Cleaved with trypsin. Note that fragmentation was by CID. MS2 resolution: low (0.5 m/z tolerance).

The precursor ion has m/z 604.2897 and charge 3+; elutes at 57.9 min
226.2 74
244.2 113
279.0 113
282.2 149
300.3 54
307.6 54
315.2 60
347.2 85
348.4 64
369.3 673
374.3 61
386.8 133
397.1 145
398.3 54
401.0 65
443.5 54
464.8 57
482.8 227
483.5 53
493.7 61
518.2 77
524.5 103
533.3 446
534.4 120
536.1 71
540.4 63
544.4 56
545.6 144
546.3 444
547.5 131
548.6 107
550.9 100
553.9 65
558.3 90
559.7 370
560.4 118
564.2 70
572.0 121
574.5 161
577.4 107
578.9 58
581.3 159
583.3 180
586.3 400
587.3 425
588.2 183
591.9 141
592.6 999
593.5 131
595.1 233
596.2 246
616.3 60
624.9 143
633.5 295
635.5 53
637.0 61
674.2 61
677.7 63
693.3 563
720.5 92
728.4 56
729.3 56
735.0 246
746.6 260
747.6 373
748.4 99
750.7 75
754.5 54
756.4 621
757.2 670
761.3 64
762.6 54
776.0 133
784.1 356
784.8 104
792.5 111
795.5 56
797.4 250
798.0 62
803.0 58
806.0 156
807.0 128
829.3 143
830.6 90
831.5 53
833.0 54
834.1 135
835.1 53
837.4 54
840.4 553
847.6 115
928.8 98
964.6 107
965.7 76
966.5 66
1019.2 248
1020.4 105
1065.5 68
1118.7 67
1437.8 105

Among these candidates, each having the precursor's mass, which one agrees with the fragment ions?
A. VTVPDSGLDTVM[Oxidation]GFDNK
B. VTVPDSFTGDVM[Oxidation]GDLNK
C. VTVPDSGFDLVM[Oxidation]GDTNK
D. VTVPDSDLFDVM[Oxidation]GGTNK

B, namely VTVPDSFTGDVM[Oxidation]GDLNK.

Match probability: 0.99
Peaks accounted for:
y2-NH3 244.2
b3-H2O 282.2
b3 300.3
y6²⁺ 347.2
a4 369.3
y3 374.3
b4 or y7²⁺ 397.1
y9²⁺ 482.8
y10-H2O²⁺ 524.5
y10²⁺ 533.3
y5 546.3
y5 M+1 547.5
b11-H2O²⁺ 550.9
b11²⁺ 559.7
b6-H2O 581.3
b12²⁺ 633.5
y6 693.3
b7-H2O 728.4
b7 746.6
y14²⁺ 756.4
b15²⁺ 776.0
y7 792.5
y15²⁺ 806.0
b16²⁺ 833.0
b8 or y16-H2O²⁺ 847.6
y9 964.6
y9 M+1 965.7
y10 1065.5
b11 1118.7
b14 1437.8